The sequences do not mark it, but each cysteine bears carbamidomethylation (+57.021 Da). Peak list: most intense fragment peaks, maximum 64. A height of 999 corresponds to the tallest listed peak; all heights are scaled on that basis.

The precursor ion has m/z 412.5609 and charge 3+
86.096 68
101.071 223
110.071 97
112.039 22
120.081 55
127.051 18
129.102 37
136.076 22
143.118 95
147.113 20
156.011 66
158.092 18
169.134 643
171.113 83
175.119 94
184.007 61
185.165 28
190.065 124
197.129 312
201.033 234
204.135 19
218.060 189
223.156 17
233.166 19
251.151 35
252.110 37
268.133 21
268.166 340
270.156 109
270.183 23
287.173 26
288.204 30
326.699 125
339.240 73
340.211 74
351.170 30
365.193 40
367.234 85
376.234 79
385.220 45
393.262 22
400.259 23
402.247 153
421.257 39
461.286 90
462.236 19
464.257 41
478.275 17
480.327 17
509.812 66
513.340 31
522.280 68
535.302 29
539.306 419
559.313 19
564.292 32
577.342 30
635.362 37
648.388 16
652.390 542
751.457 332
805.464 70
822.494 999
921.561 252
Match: GCPVAVLHNLR
Certainty: very high
Alternative assignments: -
Modifications: only the fixed ones
Elemental formula: C53H90N18O14S
Matched intensity: 82%
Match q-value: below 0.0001
Protein: Rhoptry neck protein 2 (RON2, B6KV60)
Residues: 189-199
Species: Toxoplasma gondii
Annotated peaks:
| m/z | ion |
|---|---|
| 86.096 | imm L/I |
| 110.071 | imm H |
| 143.118 | VA-CO internal |
| 158.092 | y1-NH3 |
| 169.134 | PV-CO internal |
| 171.113 | VA internal |
| 175.119 | y1 |
| 190.065 | a2 |
| 197.129 | PV internal |
| 218.060 | b2 |
| 223.156 | LH-CO internal |
| 251.151 | LH internal |
| 252.110 | HN internal |
| 268.166 | PVA internal |
| 270.156 | y4++ |
| 270.183 | VAV internal |
| 288.204 | y2 |
| 326.699 | y5++ |
| 340.211 | y9+++ |
| 365.193 | LHN internal |
| 367.234 | PVAV internal |
| 376.234 | y6++ |
| 385.220 | y3-NH3 |
| 402.247 | y3 |
| 421.257 | AVLH internal |
| 461.286 | y8++ |
| 478.275 | LHNL internal |
| 509.812 | y9++ |
| 522.280 | y4-NH3 |
| 539.306 | y4 |
| 635.362 | y5-NH3 |
| 652.390 | y5 |
| 751.457 | y6 |
| 805.464 | y7-NH3 |
| 822.494 | y7 |
| 921.561 | y8 |

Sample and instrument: Derived from Toxoplasma gondii ME49. Sample conditions: strain: ME49; extract: in-gel tryptic digest. Peptides were generated by digestion with trypsin. Instrument | Orbitrap Eclipse.